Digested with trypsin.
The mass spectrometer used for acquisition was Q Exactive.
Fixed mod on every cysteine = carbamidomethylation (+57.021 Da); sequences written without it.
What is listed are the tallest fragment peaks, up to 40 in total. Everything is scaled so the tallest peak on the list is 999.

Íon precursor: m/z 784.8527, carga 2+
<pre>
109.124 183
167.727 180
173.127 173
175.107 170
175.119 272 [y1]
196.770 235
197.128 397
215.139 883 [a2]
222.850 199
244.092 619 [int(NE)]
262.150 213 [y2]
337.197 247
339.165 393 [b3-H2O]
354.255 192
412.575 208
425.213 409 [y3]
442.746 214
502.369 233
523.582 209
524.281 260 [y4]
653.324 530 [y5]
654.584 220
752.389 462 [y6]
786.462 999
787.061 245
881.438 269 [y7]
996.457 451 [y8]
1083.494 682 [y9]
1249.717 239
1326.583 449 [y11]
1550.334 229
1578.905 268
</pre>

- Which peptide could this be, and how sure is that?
  EINESDEVEVYSR
Reliability: very likely, 90%